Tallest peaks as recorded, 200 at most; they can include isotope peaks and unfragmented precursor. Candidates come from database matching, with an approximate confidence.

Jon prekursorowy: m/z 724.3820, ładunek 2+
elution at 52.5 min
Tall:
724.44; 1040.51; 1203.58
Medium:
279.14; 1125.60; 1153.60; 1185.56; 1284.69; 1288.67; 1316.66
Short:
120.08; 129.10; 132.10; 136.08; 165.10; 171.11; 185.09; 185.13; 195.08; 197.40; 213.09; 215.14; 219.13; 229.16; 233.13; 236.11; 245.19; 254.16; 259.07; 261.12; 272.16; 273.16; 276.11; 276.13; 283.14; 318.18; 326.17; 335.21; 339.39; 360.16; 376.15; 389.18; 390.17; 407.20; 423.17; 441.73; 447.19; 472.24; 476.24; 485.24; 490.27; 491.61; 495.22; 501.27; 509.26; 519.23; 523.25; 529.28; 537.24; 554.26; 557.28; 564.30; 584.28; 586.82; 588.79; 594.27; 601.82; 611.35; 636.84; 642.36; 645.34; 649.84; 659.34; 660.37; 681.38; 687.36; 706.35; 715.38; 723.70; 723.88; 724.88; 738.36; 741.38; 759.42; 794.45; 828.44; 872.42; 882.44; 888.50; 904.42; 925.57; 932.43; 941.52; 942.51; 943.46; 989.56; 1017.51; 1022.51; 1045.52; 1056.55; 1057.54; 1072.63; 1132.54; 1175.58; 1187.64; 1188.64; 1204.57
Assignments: y1 at 132.10 | y2 at 245.19 | y10 at 1072.63 | y11 at 1187.64 | y12 at 1284.69 | b2 at 261.12 | b3 at 376.15 | b6 at 738.36 | b8 at 932.43 | b9 at 1045.52 | b10 at 1132.54 | b11 at 1203.58 | b12 at 1316.66 | b7-H2O^2 at 389.18 | b11-H2O at 1185.56 | b12-H2O^2 at 649.84 | a2 at 233.13 | a9 at 1017.51 | a12 at 1288.67 | parent-H2O^2 at 715.38 | internal-PD-CO at 185.09 | internal-AI at 185.13 | internal-PD at 213.09 | internal-LSA at 272.16 | internal-PDF at 360.16 | internal-PDFS at 447.19 | immonium F at 120.08 | immonium Y at 136.08 | y11 13C at 1188.64
Peptide candidates: {"YPDFSKGHLSAIL": "99%"}
Mods: none | Error: -0.9 ppm | Species: Homo sapiens | Residues the ladder does not order: F4-K6, G7-H8

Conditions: The analysed material came from Homo sapiens. Recorded for this sample: strain: C1R.B*07:02; material: B-lymphoblastoid cells; genotype: transfected with HLA-B*07:02; treatment: uninfected; extract: HLA class I peptides immunopurified with W6/32 antibody; fraction: pool 6. No protease was used to prepare these peptides. The measurements were made on Q Exactive.